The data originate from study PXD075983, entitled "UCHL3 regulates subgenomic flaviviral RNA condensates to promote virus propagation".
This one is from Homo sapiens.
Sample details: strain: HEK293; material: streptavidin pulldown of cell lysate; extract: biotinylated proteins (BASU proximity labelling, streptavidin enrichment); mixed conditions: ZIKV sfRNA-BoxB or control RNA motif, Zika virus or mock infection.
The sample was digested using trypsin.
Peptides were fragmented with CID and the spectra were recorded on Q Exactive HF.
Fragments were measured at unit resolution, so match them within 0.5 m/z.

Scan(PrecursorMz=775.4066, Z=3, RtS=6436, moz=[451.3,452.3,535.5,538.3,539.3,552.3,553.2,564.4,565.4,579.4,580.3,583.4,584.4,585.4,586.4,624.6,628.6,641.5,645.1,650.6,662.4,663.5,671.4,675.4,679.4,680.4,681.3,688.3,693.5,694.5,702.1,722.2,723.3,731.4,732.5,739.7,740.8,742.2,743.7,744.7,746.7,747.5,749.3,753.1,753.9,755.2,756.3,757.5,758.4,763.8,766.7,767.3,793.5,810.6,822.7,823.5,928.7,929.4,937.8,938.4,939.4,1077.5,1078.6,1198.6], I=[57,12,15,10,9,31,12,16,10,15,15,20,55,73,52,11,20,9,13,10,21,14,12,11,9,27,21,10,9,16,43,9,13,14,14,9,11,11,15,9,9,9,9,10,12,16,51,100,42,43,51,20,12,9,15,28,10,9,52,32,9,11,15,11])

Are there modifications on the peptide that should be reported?
Yes: a TMTpro tag on the N-terminus and a TMTpro tag on K15.

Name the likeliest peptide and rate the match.
(tmtpro)-AYAAEQMEGFELQTK(tmtpro)
Est. probability: 0.99

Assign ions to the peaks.
451.3 = y1 | 452.3 = y1 iso1 | 535.5 = b7++ or y6++ | 552.3 = y2 | 553.2 = y2 iso1 | 628.6 = y8++ or b9++ | 662.4 = y3-H2O | 680.4 = y3 | 702.1 = b10++ | 757.5 = b11-H2O++ | 766.7 = b11++ | 793.5 = y4 | 937.8 = b14++ | 938.4 = b6 | 939.4 = b6 iso1 | 1198.6 = b8

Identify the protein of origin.
GRIP and coiled-coil domain-containing protein 1 (GCC1, Q96CN9), residues 279 to 293.

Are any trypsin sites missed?
None were missed.

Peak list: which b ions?
b6, b8, b10, b11 and b14.

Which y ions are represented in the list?
y1, y2, y3 and y4.